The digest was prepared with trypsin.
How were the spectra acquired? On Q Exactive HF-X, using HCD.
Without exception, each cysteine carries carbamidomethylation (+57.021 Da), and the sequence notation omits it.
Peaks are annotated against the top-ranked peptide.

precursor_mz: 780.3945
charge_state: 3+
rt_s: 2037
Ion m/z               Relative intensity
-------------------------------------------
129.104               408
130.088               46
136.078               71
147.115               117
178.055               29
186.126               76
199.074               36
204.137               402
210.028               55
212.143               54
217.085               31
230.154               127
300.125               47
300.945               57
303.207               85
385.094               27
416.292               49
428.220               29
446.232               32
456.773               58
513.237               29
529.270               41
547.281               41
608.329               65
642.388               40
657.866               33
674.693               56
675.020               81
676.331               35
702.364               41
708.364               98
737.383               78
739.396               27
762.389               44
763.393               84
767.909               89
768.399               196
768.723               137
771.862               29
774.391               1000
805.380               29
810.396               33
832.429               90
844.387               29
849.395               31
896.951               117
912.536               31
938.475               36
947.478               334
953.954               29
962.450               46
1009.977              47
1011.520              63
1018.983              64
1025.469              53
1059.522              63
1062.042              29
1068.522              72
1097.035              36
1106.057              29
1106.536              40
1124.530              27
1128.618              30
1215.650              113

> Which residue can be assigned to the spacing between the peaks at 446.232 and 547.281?
Gap of 101.049 observed, consistent with residue mass 101.048 for threonine (T).

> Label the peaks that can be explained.
y1-H2O 129.104, y1-NH3 130.088, Imm-Y 136.078, y1 147.115, y2-H2O 186.126, b2-H2O 199.074, y2 204.137, int. TK-H2O 212.143, b2 217.085, int. TK 230.154, b3-H2O 300.125, y3 303.207, y4 416.292, b4-H2O 428.220, b4 446.232, y8^2 456.773, b9^2 513.237, b5-H2O 529.270, b5 547.281, y11^2 608.329, y6 642.388, y12^2 657.866, b6 676.331, y19^3 708.364, y20^3 737.383, y13^2 739.396, y14^2 767.909, parent-H2O^3 774.391, y15^2 832.429, b8-H2O 844.387, b15^2 849.395, y16^2 896.951, y8 912.536, y17-H2O^2 938.475, y17^2 947.478, b17^2 962.450, b18-H2O^2 1009.977, y18^2 1011.520, b18^2 1018.983, b19-H2O^2 1059.522, y19^2 1062.042, b19^2 1068.522, b20^2 1097.035, b10 1124.530, y10 1128.618, y11 1215.650

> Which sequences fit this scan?
* ESTKTEEGYVSSENRPELVGK [very strong]